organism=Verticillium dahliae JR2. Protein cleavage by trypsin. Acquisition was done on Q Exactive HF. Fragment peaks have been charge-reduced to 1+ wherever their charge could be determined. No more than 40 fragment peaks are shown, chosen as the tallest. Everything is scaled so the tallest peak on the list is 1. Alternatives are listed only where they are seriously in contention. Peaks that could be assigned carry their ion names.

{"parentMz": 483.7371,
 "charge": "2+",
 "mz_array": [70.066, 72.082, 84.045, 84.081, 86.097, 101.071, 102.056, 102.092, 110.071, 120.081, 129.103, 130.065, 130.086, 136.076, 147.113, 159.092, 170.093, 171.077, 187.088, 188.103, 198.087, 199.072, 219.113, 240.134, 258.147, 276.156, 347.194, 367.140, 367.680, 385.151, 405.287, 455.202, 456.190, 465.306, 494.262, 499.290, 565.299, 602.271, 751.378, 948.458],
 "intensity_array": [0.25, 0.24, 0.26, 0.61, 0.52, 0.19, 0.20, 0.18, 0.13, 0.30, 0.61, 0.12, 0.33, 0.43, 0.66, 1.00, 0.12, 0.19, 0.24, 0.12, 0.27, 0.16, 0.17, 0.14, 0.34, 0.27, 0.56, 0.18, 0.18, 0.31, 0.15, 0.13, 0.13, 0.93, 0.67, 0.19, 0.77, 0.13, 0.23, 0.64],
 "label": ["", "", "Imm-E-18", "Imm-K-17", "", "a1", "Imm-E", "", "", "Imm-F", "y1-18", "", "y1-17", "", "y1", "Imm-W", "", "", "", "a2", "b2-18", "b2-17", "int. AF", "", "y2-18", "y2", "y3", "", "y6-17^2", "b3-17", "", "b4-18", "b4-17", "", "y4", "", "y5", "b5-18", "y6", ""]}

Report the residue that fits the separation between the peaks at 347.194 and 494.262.
The gap equals 147.068 and corresponds to phenylalanine (F), which has a residue mass of 147.068.

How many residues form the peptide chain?
8 residues long.

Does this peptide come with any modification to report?
No, nothing to report.

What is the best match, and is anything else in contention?
  QSWAFAEK [secure]

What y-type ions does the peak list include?
y1, y2, y3, y4, y5 and y6.